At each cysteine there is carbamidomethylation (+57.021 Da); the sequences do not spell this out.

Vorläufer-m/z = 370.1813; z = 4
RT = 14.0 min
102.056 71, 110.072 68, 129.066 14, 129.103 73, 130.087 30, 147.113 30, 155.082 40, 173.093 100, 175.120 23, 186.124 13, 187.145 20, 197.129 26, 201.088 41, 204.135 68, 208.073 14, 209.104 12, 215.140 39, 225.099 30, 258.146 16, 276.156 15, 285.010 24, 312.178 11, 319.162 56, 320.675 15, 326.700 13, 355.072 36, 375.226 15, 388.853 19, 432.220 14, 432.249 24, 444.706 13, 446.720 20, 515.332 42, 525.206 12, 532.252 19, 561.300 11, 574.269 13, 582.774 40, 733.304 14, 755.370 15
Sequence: AEITGNHDAHLN[+0.9840]GK, 0.99
Modifications: deamidation on N12
Chemical formula: C61H96N20O23
Bonds covered: 10 of 13
Precursor neutral mass: 1476.696 Da
Fragment matches:
- 147.11: y1
- 204.14: y2
- 319.16: y3
- 432.25: y4
- 320.68: y6²⁺
- 755.37: y7
- 446.72: y8²⁺
- 532.25: y10²⁺
- 582.77: y11²⁺
- 388.85: y11³⁺
- 201.09: b2
- 129.10: y1-H2O
- 130.09: y1-NH3
- 186.12: y2-H2O
- 173.09: a2
- 187.15: int(IT-CO)
- 197.13: int(IT-H2O)
- 209.10: int(AH)
- 215.14: int(IT)
- 102.06: imm E
- 110.07: imm H

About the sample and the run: Digestion protease: trypsin. Data were collected on Q Exactive HF-X.